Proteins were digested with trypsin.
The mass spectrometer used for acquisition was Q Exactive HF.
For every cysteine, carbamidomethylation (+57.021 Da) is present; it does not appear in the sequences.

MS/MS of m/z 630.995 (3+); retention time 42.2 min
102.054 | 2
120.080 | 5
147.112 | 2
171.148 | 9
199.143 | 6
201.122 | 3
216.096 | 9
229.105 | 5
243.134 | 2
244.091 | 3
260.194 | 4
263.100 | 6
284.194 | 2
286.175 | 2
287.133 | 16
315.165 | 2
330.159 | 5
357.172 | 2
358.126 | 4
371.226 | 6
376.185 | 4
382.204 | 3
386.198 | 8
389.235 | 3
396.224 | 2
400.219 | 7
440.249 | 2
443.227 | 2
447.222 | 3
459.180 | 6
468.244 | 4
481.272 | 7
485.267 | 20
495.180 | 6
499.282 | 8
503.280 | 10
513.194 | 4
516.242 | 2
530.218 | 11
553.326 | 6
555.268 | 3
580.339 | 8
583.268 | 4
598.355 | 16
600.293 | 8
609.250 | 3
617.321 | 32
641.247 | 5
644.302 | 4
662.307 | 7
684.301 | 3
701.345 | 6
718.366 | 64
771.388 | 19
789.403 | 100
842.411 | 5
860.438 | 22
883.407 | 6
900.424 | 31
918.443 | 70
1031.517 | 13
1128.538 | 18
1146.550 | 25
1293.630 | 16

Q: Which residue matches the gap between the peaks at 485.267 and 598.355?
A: Gap of 113.088 observed, consistent with residue mass 113.084 for leucine or isoleucine (L/I).

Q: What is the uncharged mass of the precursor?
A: Take the m/z, subtract 1.00728, multiply what remains by 3, and you get 1889.963 Da.

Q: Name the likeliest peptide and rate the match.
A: VVSQALFDLEATNNELK
Reliability: 0.99

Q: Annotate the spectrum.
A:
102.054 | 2 Imm-E
120.080 | 5 Imm-F
147.112 | 2 y1
171.148 | 9 a2
199.143 | 6 b2
201.122 | 3 ?
216.096 | 9 internal SQ
229.105 | 5 ?
243.134 | 2 y4-H2O^2
244.091 | 3 internal NE
260.194 | 4 y2
263.100 | 6 internal FD
284.194 | 2 ?
286.175 | 2 b3
287.133 | 16 internal SQA
315.165 | 2 internal VSQ
330.159 | 5 ?
357.172 | 2 internal NEL
358.126 | 4 ?
371.226 | 6 y3-H2O
376.185 | 4 internal LFD
382.204 | 3 ?
386.198 | 8 y7-H2O^2
389.235 | 3 y3
396.224 | 2 b4-H2O
400.219 | 7 internal SQAL
440.249 | 2 ?
443.227 | 2 ?
447.222 | 3 internal ALFD
459.180 | 6 internal TNNE
468.244 | 4 b5-NH3
481.272 | 7 ?
485.267 | 20 b5
495.180 | 6 ?
499.282 | 8 ?
503.280 | 10 y4
513.194 | 4 ?
516.242 | 2 ?
530.218 | 11 ?
553.326 | 6 ?
555.268 | 3 ?
580.339 | 8 b6-H2O
583.268 | 4 ?
598.355 | 16 b6
600.293 | 8 y5-NH3
609.250 | 3 ?
617.321 | 32 y5
641.247 | 5 ?
644.302 | 4 ?
662.307 | 7 ?
684.301 | 3 ?
701.345 | 6 y6-NH3
718.366 | 64 y6
771.388 | 19 y7-H2O
789.403 | 100 y7
842.411 | 5 ?
860.438 | 22 b8
883.407 | 6 ?
900.424 | 31 y8-H2O
918.443 | 70 y8
1031.517 | 13 y9
1128.538 | 18 y10-H2O
1146.550 | 25 y10
1293.630 | 16 y11

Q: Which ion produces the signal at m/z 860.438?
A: The peak at m/z 860.438 is the ion b8, which here means the first 8 residues (VVSQALFD), charge 1+.

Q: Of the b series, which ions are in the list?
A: b2, b3, b5, b6 and b8.

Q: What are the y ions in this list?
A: y1, y2, y3, y4, y5, y6, y7, y8, y9, y10 and y11.

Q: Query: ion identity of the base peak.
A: The ion observed at m/z 789.403 is y7. It represents the last 7 residues (ATNNELK), charge 1+.